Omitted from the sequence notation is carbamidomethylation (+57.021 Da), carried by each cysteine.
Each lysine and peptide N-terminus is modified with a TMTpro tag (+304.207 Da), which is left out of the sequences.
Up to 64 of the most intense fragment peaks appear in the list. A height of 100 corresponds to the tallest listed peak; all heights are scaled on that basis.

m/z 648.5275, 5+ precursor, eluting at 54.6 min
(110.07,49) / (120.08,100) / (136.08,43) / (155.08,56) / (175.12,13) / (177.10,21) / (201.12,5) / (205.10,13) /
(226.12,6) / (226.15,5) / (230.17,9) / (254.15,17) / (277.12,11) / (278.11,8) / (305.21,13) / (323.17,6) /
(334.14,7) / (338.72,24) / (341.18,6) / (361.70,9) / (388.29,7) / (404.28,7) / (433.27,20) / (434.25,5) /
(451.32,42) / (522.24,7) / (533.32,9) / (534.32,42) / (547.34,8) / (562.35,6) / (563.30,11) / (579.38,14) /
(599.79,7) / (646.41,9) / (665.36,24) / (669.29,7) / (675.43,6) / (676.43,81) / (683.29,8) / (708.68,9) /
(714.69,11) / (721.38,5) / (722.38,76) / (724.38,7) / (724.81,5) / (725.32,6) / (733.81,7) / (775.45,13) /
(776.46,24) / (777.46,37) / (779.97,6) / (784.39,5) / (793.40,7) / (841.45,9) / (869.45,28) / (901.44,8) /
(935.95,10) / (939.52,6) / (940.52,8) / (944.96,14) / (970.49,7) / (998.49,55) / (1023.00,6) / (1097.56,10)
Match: QTMGFEVPGVSSEENGHSFHTPQK (very high, 99%)
Formula: C129[13C]14H218N34[15N]4O45S
Monoisotopic mass: 3237.6010 Da
Precursor mass error: +0.0 ppm
Protein: HBS1-like protein (HBS1L, Q9Y450)
Protein positions: 172-195
Protein's organism: Homo sapiens
Ion assignments: 110.07 is imm(H); 120.08 is imm(F); 155.08 is int(PG); 177.10 is int(GF-CO); 205.10 is int(GF); 226.12 is int(PQ); 254.15 is int(VPG); 277.12 is int(FE); 305.21 is tag ion; 334.14 is int(GFE); 338.72 is y3^2; 341.18 is int(PGVS); 433.27 is b1; 451.32 is y1; 534.32 is b2; 562.35 is y2-NH3; 579.38 is y2; 665.36 is b3; 676.43 is y3; 714.69 is y17^3; 722.38 is b4; 784.39 is y11-H2O^2; 793.40 is y11^2; 841.45 is a5; 869.45 is b5; 901.44 is y13^2; 935.95 is y14-H2O^2; 944.96 is y14^2; 970.49 is a6; 998.49 is b6; 1023.00 is y16^2; 1097.56 is b7

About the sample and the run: Origin (species): Homo sapiens. Recorded for this sample: material: cells. Proteolysis was carried out with trypsin. Peptide fragmentation: HCD.